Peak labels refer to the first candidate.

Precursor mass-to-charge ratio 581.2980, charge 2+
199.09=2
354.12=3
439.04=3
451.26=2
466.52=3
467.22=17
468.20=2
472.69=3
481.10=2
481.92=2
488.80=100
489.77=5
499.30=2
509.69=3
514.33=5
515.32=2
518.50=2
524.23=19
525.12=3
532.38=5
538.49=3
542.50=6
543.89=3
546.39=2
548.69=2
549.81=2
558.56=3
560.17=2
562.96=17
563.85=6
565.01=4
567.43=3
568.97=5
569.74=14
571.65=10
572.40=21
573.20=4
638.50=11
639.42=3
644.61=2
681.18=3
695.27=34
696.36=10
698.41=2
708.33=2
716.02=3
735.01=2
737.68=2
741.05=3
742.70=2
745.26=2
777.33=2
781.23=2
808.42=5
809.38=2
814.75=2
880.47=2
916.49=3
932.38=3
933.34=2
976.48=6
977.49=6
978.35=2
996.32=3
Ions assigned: 354.12 = b5, 467.22 = b6, 468.20 = b6 13C, 488.80 = y10++, 524.23 = b7, 525.12 = b7 13C, 572.40 = precursor-H2O++, 695.27 = y7, 808.42 = y8, 809.38 = y8 13C, 916.49 = b11, 976.48 = y10
Plausible peptides:
#1 GGAPALGGDGYVK, probability 0.99
PTMs: none | Molecular formula: C51H80N14O17 | Calculated monoisotopic mass: 1160.5826 Da | Matched intensity: 52% | Bond coverage: 5 of 12 | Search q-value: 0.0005 | Species: Ceratopteris richardii

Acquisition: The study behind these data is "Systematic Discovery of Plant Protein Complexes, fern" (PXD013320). The sample analysed here came from Ceratopteris richardii. The sample: run type: fraction series; material: frond extract; extract: native extract, size exclusion chromatography. Proteolysis was carried out with trypsin. Data were collected on Orbitrap Fusion. Expect fragment mass errors of up to 0.5 m/z.